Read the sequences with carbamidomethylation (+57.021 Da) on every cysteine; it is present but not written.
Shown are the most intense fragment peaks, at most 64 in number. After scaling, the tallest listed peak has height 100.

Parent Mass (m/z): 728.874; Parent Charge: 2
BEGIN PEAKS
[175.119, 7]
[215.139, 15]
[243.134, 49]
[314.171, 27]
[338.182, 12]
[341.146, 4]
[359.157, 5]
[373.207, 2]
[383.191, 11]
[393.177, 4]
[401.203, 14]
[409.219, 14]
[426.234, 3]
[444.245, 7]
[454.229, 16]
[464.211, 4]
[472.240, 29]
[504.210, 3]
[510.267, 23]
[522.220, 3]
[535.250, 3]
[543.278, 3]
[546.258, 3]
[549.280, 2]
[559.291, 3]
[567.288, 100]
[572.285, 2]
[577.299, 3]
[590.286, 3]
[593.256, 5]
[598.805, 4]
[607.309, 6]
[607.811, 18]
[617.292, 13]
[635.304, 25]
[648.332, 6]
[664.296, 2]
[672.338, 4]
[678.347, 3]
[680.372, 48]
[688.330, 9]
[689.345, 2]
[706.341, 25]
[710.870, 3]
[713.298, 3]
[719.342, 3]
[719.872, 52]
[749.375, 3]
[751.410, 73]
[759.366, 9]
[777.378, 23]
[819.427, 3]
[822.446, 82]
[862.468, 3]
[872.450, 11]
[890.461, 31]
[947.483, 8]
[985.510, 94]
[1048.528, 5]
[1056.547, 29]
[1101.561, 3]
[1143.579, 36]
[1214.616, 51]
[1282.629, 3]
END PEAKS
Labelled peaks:
y1	175.119
y2	338.182
y3	409.219
y4	510.267
y5	567.288
y6	680.372
y7	751.410
y8	822.446
y9	985.510
y10	1056.547
y11	1143.579
y12	1214.616
y12++	607.811
y13++	672.338
b2	243.134
b3	314.171
b4	401.203
b5	472.240
b6	635.304
b7	706.341
b8	777.378
b9	890.461
b10	947.483
b11	1048.528
b13	1282.629
y5-H2O	549.280
y12-H2O++	598.805
b4-H2O	383.191
b5-H2O	454.229
b6-H2O	617.292
b7-H2O	688.330
b8-H2O	759.366
b9-H2O	872.450
b12-H2O	1101.561
a2	215.139
a4	373.207
a5	444.245
a6	607.309
a7	678.347
a9	862.468
prec-H2O++	719.872
internal-EASA	359.157
internal-ASAY	393.177
Best match: LEASAYAALGTAYR - very strong, 99%
Mods: none
Explained intensity: 94%
Residues the ladder does not order: none

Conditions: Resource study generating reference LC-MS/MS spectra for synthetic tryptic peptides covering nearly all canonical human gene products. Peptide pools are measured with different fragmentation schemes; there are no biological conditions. Sample details: run type: standard. Fragmented by HCD. Sample: chemically synthesised peptides.